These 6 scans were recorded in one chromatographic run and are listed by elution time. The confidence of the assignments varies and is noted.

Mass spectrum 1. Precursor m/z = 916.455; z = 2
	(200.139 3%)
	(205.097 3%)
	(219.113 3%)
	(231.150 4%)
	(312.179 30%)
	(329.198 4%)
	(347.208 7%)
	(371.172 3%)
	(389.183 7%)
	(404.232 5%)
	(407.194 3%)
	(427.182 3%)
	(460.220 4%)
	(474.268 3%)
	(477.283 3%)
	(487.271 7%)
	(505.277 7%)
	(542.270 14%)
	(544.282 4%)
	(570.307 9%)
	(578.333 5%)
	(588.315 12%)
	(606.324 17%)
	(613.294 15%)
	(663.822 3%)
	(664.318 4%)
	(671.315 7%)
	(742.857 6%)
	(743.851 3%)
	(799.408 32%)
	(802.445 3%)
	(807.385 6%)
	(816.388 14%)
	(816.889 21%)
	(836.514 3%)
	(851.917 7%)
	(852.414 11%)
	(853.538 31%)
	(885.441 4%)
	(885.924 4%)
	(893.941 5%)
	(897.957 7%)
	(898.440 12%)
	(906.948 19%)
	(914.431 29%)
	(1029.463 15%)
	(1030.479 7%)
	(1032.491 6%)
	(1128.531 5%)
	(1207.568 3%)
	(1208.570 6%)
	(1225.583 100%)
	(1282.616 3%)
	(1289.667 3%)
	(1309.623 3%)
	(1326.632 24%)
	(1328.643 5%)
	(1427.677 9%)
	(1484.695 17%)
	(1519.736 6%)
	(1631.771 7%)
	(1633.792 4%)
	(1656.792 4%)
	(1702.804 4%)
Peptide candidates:
1. KAFGTTPVDDKETEHR via the M+1 peak, 99%
Monoisotopic mass: 1829.8908 Da; Observed mass: 1830.895 Da (M+1 peak)
Peak labels: {"b_2": 200.14, "int FG": 205.10, "int AF": 219.11, "y_2": 312.18, "b_3-18": 329.20, "b_3": 347.21, "b_4": 404.23, "int FGTT": 407.19, "int PVDD": 427.18, "a_5": 477.28, "b_5-18": 487.27, "b_5": 505.28, "y_4": 542.27, "a_6": 578.33, "b_6-18": 588.32, "b_6": 606.32, "y_10^2+": 613.29, "y_11^2+": 663.82, "y_11^2+ 13C": 664.32, "y_5": 671.32, "y_13^2+": 742.86, "y_6": 799.41, "b_8": 802.45, "y_14-18^2+": 807.39, "y_14^2+": 816.39, "y_14^2+ 13C": 816.89, "y_15^2+": 851.92, "y_15^2+ 13C": 852.41, "p-18^2+": 906.95, "y_7": 914.43, "y_8": 1029.46, "b_10": 1032.49, "y_9": 1128.53, "y_10-18": 1207.57, "y_10-17": 1208.57, "y_10": 1225.58, "y_11-17": 1309.62, "y_11": 1326.63, "y_12": 1427.68, "y_13": 1484.70, "b_14": 1519.74, "y_14": 1631.77, "b_15": 1656.79, "y_15": 1702.80}

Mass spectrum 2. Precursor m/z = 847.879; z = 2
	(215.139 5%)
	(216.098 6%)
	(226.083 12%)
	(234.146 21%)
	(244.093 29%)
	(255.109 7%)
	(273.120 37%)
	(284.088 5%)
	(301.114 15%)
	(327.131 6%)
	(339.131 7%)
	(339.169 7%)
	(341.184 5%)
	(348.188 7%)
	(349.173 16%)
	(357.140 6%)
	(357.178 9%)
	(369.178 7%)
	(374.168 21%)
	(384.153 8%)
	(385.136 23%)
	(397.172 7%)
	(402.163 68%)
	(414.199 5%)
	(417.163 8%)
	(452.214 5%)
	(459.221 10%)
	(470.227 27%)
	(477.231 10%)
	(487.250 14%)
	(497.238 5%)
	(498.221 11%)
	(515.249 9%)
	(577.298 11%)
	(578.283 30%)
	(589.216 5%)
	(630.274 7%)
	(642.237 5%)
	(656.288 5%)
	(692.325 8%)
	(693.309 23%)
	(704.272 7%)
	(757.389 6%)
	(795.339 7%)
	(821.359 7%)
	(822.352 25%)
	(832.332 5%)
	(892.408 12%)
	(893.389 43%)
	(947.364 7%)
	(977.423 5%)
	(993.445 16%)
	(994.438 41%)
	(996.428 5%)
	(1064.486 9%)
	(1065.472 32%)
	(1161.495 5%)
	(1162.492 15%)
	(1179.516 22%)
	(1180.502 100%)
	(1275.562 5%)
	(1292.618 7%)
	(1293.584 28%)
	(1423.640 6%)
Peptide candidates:
1. TGNEIDATAEDTQN(deam)SK, 80%
2. TGNEIDATAEDTQ(deam)NSK, 10%
Source protein: Inter-alpha-trypsin inhibitor heavy chain H4-like isoform X1 (LOC113522488, A0A6J3CFW0); Residues: 223-238; Protein's organism: Galleria mellonella; Observed mass: 1693.743 Da
Peak labels, assuming the first: {"int NE-28": 216.10, "int NE-18": 226.08, "y_2": 234.15, "int NE": 244.09, "b_3-18": 255.11, "b_3": 273.12, "int GNE": 301.11, "int NEI-18": 339.17, "y_3": 349.17, "int NEI": 357.18, "a_4": 374.17, "b_4-18": 384.15, "b_4-17": 385.14, "b_4": 402.16, "int GNEI": 414.20, "int TAED": 417.16, "y_4-18": 459.22, "y_4": 477.23, "a_5": 487.25, "b_5-18": 497.24, "b_5-17": 498.22, "b_5": 515.25, "y_5": 578.28, "b_6": 630.27, "y_6": 693.31, "y_7": 822.35, "y_8": 893.39, "y_9": 994.44, "y_10": 1065.47, "y_11-18": 1162.49, "y_11": 1180.50, "y_12": 1293.58}

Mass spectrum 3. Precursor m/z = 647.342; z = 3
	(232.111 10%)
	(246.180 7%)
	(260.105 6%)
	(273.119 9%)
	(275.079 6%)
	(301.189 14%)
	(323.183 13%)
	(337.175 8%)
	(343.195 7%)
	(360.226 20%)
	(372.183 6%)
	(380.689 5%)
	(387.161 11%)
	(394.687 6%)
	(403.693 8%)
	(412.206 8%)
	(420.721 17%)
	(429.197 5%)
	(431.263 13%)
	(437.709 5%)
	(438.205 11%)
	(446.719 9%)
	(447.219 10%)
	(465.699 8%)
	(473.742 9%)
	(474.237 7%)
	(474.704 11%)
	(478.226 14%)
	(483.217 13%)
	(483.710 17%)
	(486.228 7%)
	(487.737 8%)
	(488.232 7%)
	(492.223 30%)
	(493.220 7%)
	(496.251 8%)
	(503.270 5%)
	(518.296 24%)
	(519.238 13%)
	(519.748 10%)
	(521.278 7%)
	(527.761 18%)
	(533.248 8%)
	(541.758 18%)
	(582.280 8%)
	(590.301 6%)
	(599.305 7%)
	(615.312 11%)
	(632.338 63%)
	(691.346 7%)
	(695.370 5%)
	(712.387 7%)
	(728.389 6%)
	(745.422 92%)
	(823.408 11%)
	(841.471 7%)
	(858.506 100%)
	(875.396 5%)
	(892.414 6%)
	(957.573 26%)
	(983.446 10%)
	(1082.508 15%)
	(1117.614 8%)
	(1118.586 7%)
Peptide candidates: unassigned
Observed mass: 1939.004 Da

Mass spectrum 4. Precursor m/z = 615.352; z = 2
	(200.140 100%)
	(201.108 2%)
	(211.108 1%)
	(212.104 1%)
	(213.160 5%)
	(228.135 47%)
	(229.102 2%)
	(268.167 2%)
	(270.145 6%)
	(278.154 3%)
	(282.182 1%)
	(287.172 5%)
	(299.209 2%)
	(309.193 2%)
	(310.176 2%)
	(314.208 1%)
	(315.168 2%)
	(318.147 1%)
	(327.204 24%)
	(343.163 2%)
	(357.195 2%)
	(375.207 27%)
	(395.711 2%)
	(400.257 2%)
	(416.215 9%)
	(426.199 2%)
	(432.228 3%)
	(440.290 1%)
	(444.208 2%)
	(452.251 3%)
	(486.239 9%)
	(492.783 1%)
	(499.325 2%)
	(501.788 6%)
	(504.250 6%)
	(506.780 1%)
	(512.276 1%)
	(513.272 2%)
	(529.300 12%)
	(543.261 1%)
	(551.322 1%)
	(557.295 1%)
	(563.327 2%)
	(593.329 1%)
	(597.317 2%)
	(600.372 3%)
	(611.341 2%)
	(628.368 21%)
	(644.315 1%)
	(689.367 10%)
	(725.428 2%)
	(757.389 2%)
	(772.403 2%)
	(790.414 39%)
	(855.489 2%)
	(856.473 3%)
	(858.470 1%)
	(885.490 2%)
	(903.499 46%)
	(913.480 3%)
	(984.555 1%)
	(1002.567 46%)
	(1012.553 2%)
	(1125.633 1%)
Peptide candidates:
1. NIVITK(cam)EPMK, 75%
Observed mass: 1228.689 Da
Peak labels: {"a_2": 200.14, "int PM-28": 201.11, "b_2-17": 211.11, "int IV": 213.16, "b_2": 228.14, "int PM": 229.10, "y_2": 278.15, "int TK(cam)": 287.17, "a_3": 299.21, "b_3-18": 309.19, "b_3-17": 310.18, "int VIT": 314.21, "int K(cam)E": 315.17, "b_3": 327.20, "y_3-18": 357.20, "y_3": 375.21, "y_6^2+": 395.71, "int ITK(cam)": 400.26, "int TK(cam)E": 416.22, "b_4": 440.29, "y_7^2+": 452.25, "y_4-18": 486.24, "y_8-18^2+": 492.78, "int VITK(cam)": 499.33, "y_8^2+": 501.79, "y_4": 504.25, "int ITK(cam)E": 529.30, "int K(cam)EPM": 543.26, "y_5": 689.37, "y_6-18": 772.40, "y_6": 790.41, "b_7": 855.49, "y_7-18": 885.49, "y_7": 903.50, "y_8-18": 984.56, "y_8": 1002.57}

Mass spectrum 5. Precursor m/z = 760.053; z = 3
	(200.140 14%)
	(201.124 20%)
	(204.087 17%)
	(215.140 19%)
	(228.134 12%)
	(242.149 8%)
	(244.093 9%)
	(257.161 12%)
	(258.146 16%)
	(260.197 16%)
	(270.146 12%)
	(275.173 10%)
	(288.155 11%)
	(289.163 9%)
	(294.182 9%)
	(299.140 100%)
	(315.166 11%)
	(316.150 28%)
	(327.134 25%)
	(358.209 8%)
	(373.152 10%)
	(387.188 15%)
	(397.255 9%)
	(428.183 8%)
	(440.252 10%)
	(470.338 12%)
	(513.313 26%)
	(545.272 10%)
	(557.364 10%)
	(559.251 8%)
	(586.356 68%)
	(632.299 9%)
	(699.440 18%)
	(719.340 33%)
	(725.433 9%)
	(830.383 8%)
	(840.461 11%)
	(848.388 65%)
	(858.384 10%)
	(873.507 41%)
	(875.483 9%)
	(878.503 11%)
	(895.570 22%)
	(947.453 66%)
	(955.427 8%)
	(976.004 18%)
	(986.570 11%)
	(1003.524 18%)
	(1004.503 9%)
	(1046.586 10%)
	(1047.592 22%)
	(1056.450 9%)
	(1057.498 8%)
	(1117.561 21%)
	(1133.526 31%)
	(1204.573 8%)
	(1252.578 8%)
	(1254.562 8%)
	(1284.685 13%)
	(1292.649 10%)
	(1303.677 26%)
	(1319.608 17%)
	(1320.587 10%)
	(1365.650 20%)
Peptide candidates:
1. YYTTSNLQC(cam)HNPVLPTIQK via the M+1 peak, 90%
Monoisotopic mass: 2276.1260 Da; Source protein: Hemicentin-1-like (LOC113512043, A0A6J1WDH4); Residues: 1036-1054; Protein's organism: Galleria mellonella; Observed mass: 2277.137 Da (M+1 peak)
Peak labels: {"y_2-18": 257.16, "y_2-17": 258.15, "y_2": 275.17, "a_2": 299.14, "int SNL": 315.17, "b_2": 327.13, "b_3": 428.18, "int PTIQ": 440.25, "y_5": 586.36, "y_6": 699.44, "y_8": 895.57, "y_17^2+": 976.00, "b_18-17^2+": 1057.50}

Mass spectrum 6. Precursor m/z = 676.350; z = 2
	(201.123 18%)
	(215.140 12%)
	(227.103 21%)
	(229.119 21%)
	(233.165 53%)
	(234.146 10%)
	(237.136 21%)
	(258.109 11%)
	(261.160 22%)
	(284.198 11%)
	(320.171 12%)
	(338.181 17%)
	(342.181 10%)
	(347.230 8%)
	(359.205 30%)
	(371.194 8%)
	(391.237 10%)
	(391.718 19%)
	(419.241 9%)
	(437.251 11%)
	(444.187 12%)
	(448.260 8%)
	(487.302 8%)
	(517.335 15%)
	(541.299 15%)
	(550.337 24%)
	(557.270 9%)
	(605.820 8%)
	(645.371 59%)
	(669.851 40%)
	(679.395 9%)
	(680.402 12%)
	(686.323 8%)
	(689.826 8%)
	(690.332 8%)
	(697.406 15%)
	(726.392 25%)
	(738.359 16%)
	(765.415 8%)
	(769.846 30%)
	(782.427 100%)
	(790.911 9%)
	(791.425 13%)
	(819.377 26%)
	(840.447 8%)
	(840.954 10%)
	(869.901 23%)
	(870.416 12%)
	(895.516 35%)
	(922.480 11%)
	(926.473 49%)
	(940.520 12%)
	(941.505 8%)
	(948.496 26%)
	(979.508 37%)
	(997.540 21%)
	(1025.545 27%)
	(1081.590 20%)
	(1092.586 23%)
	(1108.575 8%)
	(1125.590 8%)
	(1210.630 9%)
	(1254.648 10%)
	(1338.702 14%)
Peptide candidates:
1. PEQGPYYGILSK, 90%
Monoisotopic mass: 1350.6820 Da; Source protein: Arylphorin (LOC113516268, Q24995); Residues: 191-202; Protein's organism: Galleria mellonella; Observed mass: 1350.685 Da; Peptide ends: one end was not made by the enzyme
Peak labels: {"b_2": 227.10, "y_2": 234.15, "y_3": 347.23, "y_5": 517.34, "y_6": 680.40, "y_8": 940.52, "y_9": 997.54, "y_10-17": 1108.58, "y_10": 1125.59, "y_11": 1254.65}

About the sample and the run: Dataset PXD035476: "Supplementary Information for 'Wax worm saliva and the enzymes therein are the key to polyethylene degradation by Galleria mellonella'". The sample comes from Galleria mellonella. Saliva diluted in Tris-Cl/NaCl/DTT/glycerol buffer; tryptic peptides separated on Easy-nLC 1000 with PepMap C18 (15 cm), 60 min gradient; Q Exactive HF, data-dependent top-15 HCD, positive mode; Sequest/Proteome Discoverer search. The proteins had been digested by trypsin. Spectra were acquired on Q Exactive HF.